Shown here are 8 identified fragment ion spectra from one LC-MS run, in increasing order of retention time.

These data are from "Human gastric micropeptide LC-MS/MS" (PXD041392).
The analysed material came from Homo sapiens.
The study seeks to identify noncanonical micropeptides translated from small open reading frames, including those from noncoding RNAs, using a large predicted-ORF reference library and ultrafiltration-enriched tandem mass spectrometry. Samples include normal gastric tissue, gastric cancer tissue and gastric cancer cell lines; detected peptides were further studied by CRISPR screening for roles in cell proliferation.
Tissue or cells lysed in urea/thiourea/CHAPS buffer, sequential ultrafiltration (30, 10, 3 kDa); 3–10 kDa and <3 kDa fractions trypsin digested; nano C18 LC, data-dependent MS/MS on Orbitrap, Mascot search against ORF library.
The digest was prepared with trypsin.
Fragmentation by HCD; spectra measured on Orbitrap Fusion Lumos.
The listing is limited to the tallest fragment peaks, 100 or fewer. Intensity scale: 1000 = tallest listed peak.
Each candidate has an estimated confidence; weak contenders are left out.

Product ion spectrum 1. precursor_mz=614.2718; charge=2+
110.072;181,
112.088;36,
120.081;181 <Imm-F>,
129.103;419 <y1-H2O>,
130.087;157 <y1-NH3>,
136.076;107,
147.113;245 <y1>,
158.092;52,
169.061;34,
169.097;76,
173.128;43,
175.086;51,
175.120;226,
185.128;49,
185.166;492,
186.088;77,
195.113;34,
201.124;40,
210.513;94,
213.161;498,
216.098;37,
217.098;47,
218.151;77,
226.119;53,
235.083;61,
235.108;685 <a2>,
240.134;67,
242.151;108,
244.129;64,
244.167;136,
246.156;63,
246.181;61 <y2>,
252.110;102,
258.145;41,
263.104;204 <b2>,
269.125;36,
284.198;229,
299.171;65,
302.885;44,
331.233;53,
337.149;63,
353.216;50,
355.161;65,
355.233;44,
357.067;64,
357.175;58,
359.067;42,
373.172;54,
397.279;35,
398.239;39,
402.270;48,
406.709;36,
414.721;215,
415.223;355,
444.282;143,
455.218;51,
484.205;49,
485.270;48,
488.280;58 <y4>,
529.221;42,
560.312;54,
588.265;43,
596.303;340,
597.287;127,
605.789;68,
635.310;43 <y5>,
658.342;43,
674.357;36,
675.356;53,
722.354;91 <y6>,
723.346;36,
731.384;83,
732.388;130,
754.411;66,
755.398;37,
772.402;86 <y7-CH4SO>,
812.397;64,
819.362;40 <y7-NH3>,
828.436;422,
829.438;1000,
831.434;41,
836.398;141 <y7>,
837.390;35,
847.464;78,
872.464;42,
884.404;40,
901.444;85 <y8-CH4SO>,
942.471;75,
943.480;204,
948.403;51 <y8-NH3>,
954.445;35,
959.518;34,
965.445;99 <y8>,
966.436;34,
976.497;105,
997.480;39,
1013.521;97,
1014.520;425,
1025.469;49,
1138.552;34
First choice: DFENSM(+15.99)NQVK, 99%
Molecular formula: C50H78N14O20S
Looks chimeric with: VLANPGNSQVAR, 2+, precursor 613.34. Ions: y1 175.12, b2 213.16, y2 246.16, b3 284.20, b4 398.24, y6 674.36, y7 731.38, y8 828.44, y10 1013.52

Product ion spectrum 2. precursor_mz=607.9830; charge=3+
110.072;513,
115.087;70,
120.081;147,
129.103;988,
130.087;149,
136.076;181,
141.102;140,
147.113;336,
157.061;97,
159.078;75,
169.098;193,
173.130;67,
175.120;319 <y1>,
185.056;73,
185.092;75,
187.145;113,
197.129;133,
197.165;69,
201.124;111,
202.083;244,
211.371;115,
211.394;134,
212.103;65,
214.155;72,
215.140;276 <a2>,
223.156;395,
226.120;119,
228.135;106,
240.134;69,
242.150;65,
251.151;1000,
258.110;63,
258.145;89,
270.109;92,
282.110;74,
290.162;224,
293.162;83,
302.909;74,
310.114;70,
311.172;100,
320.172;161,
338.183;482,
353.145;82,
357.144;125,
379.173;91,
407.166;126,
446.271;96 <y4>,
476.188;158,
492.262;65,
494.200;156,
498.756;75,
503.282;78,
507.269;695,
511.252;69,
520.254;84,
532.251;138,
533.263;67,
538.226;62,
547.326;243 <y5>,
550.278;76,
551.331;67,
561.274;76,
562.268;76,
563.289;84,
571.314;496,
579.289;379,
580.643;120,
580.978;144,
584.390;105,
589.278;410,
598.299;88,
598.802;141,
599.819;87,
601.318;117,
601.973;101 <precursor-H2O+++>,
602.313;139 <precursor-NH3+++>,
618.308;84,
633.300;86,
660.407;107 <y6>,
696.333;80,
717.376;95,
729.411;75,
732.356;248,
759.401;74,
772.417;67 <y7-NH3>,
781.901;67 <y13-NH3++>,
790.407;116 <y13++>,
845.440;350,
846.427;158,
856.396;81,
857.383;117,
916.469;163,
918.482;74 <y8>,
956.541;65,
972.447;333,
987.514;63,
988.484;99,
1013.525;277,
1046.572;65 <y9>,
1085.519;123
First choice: ELM(+15.99)EEKKEEITGTLR, 90%
Molecular formula: C76H132N20O29S

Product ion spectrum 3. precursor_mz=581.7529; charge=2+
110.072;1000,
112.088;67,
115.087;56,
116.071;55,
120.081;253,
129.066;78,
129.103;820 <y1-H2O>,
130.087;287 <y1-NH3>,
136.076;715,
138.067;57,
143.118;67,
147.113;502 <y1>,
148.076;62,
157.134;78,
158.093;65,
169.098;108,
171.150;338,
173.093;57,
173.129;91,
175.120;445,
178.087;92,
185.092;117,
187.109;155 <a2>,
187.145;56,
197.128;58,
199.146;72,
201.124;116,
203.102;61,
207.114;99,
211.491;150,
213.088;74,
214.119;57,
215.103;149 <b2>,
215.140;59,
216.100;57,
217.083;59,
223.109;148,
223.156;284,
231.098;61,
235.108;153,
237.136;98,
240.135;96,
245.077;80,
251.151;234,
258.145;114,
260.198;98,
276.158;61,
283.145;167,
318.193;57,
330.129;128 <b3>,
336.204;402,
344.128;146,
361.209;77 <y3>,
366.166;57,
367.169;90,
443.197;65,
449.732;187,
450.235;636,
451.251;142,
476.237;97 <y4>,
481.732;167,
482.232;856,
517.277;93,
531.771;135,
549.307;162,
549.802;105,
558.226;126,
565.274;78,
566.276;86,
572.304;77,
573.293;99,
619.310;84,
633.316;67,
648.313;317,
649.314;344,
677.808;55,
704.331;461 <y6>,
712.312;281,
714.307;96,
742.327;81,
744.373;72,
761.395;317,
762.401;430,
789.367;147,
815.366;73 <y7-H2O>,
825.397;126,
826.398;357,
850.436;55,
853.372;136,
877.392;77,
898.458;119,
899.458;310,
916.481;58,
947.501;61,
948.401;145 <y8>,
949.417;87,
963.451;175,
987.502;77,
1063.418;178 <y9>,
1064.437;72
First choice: VDDEPMDVDK, 90%
Molecular formula: C47H75N11O21S

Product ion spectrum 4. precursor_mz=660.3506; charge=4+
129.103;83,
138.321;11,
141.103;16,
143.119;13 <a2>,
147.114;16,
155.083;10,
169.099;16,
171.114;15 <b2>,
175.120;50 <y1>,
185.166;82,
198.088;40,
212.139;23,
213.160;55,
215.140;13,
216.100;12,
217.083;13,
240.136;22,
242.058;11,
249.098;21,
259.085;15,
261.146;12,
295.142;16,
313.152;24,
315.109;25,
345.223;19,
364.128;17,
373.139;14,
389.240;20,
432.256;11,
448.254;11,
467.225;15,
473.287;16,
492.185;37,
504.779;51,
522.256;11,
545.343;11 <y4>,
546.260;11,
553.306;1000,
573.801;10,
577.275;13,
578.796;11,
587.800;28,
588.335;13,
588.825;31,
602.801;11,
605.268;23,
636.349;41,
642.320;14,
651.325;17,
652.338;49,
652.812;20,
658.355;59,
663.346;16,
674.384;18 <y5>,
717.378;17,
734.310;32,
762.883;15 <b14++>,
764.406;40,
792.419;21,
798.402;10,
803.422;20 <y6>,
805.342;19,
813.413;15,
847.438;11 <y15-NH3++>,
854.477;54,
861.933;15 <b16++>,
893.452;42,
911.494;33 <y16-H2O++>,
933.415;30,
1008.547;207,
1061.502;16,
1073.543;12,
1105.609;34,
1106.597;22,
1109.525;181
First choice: VAEKEELEQGSRPAPTLEEEKIR, 90%
Molecular formula: C112H188N32O41
Looks chimeric with: VLTDEQYQAVR, 2+, precursor 661.35. Ions: b2 213.16, y3 345.22, y4 473.29, y5 636.35, y6 764.41, y7 893.45, y9 1109.53

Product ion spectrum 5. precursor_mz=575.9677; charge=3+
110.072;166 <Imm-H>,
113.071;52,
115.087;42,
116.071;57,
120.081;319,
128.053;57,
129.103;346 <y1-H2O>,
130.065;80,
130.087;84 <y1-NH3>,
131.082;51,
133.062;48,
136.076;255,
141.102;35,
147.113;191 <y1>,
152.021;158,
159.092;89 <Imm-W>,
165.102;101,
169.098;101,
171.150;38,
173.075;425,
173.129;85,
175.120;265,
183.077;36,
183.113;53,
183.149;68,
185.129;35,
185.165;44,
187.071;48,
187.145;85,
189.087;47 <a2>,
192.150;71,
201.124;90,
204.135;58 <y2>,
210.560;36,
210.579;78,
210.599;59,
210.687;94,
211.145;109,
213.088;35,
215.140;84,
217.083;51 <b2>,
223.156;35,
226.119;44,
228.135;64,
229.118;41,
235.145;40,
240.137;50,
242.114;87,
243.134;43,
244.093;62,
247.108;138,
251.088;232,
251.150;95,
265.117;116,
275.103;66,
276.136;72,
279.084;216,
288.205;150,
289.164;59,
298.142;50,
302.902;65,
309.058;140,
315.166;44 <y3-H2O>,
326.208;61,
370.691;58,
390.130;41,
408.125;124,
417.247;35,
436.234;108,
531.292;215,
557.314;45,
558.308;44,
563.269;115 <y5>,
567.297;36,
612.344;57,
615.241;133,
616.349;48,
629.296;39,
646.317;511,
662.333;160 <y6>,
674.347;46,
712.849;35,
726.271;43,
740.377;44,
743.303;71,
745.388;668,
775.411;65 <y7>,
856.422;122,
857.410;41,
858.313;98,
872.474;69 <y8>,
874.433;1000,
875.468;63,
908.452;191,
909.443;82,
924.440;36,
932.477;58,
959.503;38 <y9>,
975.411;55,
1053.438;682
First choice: SEHKVWSPLVTEEGK, 90%
Molecular formula: C77H120N20O25

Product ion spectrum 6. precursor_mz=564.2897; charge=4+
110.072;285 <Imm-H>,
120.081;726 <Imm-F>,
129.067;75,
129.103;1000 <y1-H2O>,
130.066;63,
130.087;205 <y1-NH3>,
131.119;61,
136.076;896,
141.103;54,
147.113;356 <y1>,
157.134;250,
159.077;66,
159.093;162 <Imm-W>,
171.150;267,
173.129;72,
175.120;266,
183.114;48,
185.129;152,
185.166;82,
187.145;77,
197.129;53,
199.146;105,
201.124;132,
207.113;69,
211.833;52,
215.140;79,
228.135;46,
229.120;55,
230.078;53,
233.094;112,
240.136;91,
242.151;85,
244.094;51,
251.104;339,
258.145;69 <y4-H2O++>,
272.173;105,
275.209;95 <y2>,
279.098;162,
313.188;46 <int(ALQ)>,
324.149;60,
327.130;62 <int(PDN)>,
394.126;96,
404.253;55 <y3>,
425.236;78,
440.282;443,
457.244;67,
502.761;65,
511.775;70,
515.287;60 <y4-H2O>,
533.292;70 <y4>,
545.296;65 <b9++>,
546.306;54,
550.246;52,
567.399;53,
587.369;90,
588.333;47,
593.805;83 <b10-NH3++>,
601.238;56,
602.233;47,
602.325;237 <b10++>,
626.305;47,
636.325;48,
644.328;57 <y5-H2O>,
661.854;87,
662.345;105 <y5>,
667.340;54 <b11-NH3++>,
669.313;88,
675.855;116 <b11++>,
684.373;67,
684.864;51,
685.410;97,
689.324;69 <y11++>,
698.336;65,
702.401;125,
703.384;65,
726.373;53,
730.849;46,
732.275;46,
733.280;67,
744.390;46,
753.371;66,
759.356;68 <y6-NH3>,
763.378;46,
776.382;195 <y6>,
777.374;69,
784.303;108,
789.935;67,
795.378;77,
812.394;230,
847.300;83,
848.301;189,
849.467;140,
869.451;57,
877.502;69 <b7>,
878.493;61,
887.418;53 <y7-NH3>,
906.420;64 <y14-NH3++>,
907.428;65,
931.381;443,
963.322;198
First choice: KLALQWHPDNFQNEEEKK, 99%
Molecular formula: C101H152N28O31

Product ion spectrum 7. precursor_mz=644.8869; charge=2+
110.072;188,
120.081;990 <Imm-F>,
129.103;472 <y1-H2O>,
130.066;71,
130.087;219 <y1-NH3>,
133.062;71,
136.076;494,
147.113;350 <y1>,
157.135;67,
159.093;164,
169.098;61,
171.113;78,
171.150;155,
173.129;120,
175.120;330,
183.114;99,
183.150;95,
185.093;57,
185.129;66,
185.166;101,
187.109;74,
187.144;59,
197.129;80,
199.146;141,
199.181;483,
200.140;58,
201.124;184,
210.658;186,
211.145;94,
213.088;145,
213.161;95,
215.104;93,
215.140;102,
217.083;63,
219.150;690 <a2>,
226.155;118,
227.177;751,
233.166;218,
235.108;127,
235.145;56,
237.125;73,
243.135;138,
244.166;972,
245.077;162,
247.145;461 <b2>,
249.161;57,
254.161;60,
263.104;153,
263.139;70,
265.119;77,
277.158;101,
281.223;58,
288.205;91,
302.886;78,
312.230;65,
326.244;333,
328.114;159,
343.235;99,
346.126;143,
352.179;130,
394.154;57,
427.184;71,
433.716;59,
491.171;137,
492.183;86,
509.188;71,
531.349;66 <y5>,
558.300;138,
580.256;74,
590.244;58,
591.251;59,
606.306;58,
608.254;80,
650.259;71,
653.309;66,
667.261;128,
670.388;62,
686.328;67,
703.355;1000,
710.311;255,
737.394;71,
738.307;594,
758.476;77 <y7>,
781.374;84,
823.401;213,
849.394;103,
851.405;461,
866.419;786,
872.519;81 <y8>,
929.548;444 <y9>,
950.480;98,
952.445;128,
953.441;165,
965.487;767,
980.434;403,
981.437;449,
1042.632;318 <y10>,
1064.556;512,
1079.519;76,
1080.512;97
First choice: VFIGNLNTALVK, 90%; or VFIGNLNTAIVK, 5%
Mass alone cannot separate the I and L versions.
Molecular formula: C60H101N15O16

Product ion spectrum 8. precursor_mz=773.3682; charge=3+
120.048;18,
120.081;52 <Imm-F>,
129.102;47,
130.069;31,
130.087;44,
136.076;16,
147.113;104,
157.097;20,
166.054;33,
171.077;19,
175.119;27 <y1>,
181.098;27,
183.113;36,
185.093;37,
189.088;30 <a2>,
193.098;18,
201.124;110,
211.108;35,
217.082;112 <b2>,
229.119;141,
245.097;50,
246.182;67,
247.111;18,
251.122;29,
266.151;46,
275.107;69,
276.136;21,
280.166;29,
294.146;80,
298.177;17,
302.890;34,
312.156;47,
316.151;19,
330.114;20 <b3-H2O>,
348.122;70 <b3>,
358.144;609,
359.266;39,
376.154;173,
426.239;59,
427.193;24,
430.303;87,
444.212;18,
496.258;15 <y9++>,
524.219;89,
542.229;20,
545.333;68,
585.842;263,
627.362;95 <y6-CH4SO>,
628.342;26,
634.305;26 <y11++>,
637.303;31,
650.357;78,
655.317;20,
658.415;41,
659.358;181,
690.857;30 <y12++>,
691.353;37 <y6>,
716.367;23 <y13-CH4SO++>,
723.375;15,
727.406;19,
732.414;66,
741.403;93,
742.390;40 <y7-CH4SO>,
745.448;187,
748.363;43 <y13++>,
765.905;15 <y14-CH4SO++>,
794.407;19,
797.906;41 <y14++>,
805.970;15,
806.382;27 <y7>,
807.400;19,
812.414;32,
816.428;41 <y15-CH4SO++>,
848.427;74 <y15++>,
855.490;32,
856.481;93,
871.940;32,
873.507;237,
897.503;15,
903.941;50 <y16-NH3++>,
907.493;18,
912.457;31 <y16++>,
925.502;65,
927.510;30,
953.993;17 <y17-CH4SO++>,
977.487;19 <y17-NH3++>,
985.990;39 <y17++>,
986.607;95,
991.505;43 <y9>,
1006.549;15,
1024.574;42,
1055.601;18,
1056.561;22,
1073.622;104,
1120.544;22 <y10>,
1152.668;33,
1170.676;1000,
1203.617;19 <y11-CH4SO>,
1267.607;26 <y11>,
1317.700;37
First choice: TDMFQTVDLFEGKDM(+15.99)AAVQR, 90%
Molecular formula: C99H156N26O34S2
Looks chimeric with: EVM(+15.99)PSIQSLDALVK, 2+, precursor 773.42. Ions: y1 147.11, b2 229.12, y2 246.18, y3 359.27, b3 376.15, y4 430.30, y5 545.33, y6 658.42, y7 745.45, y8 873.51, y10 1073.62, y11 1170.68